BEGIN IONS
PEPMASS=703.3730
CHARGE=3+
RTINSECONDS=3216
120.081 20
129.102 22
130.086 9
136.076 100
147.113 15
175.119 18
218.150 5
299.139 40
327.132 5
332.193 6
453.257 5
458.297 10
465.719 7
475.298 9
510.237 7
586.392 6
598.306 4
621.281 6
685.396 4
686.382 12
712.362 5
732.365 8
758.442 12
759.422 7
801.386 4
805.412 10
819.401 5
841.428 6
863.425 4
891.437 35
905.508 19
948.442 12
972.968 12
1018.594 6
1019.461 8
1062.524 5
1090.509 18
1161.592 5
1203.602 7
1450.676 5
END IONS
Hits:
1. RFPTTESEAALFGDKPTIK (0.99)
Mods: none
Intensity explained: 38%
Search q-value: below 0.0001
Source protein: DEP domain-containing protein 1A (DEPDC1, Q5TB30)
Precursor neutral mass: 2107.097 Da
Residues whose order the peaks leave open: R1-E6, G13-D14, P16-I18
Peaks accounted for:
- 129.102: y1-H2O
- 120.081: imm(F)
- 905.508: y8
- 1090.509: b10
- 147.113: y1
- 758.442: y7
- 948.442: b8
- 458.297: y4
- 130.086: y1-NH3
- 732.365: b6
- 465.719: b8-H2O²⁺
- 1203.602: b11
- 1018.594: y9
- 586.392: y5
- 819.401: b7
- 453.257: y8²⁺
- 1062.524: a10
- 801.386: b7-H2O

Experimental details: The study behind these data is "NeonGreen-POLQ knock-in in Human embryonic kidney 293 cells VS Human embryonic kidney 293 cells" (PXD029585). Sampled organism(s): Homo sapiens. Recorded for this sample: strain: HEK-293T; material: nuclear extract; extract: mNeonGreen-Trap immunoprecipitation. The peptides come from proteins digested with trypsin. Instrument and fragmentation method: Orbitrap Exploris 480, HCD.